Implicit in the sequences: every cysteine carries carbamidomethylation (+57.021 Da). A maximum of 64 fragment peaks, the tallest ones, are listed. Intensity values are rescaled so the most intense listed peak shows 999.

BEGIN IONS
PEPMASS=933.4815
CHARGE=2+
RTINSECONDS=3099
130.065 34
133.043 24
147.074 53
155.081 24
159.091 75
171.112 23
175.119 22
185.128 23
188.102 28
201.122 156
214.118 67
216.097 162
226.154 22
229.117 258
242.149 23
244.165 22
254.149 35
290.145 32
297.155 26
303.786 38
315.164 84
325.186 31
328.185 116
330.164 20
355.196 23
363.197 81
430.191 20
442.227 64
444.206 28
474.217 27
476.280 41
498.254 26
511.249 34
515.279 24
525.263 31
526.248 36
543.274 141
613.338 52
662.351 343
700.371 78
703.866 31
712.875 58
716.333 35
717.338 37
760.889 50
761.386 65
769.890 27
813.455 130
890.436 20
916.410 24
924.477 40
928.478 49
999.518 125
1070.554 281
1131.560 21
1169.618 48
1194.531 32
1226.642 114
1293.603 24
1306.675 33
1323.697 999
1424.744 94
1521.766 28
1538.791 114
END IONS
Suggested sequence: DIVNTPGVAADLSHISTR, high, 90%
Mods: none | Elemental formula: C79H132N24O28 | Error: -8.5 ppm | Intensity explained: 87% | Backbone bonds with an ion: 15 of 17 | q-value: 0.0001 | From protein: Malate dehydrogenase (LOC116287870, A0A6P8H4G2) | Position in protein: 62-79 | Neutral mass: 1864.948 Da | Residues whose order the peaks leave open: D1-I2, S16-T17
What each peak is: 155.081 int. PG; 171.112 int. VA; 175.119 y1; 188.102 int. NT-CO; 201.122 a2; 214.118 int. VN; 216.097 int. NT; 229.117 b2; 242.149 int. VAA; 254.149 int. PGV; 297.155 int. VNT-H2O; 315.164 int. VNT; 325.186 int. PGVA; 328.185 b3; 355.196 int. TPGV; 363.197 y3; 442.227 b4; 476.280 y4; 511.249 int. PGVAAD; 515.279 a5; 525.263 b5-H2O; 526.248 b5-NH3; 543.274 b5; 613.338 y5; 662.351 y13++; 700.371 y6; 703.866 y14-H2O++; 712.875 y14++; 760.889 y15-H2O++; 761.386 y15-NH3++; 769.890 y15++; 813.455 y7; 924.477 parent-H2O++; 928.478 y8; 999.518 y9; 1070.554 y10; 1169.618 y11; 1226.642 y12; 1306.675 y13-NH3; 1323.697 y13; 1424.744 y14; 1521.766 y15-NH3; 1538.791 y15

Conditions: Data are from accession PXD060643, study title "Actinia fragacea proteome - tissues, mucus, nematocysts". The analysed material came from Actinia fragacea. Conditions of this sample: extract: SDT buffer protein extract, trypsin digest. Digestion of the proteins employed trypsin. Instrument used: Q Exactive HF. Fragmentation used: HCD.